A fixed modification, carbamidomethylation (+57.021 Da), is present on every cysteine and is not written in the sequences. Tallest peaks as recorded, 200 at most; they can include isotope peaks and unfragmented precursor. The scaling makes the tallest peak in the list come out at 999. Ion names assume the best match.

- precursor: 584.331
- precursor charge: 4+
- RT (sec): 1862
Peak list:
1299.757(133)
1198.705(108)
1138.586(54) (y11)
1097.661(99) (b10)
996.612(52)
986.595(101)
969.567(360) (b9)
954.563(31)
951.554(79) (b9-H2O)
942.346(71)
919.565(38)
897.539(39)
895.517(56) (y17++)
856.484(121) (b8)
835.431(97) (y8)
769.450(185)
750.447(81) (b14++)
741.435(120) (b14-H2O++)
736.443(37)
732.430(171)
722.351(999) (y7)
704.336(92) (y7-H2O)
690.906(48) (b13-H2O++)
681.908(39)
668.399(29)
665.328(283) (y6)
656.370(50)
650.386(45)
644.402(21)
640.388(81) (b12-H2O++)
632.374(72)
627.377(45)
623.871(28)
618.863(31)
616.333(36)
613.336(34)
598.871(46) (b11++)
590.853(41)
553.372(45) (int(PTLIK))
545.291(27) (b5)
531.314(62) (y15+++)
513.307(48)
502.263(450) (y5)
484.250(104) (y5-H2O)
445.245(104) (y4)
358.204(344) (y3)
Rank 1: TVTDKPTLIKVTTTIGYGSPNK
Probability correct: 99%
Other candidates: none
Elemental formula: C104H176N26O34
Theoretical neutral mass: 2333.2842 Da
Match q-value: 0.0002
Observed mass: 2333.295 Da

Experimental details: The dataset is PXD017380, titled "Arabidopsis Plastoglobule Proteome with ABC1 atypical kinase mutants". The analysed material came from Arabidopsis thaliana. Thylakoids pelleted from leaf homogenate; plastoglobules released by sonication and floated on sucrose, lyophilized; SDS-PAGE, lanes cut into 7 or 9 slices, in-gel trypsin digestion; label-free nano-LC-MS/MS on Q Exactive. Experimental condition: strain: Col-0; time: 2.5 weeks growth; medium: soil, 16 hour photoperiod. The protease here was trypsin. Tandem mass spectra were obtained on Q Exactive.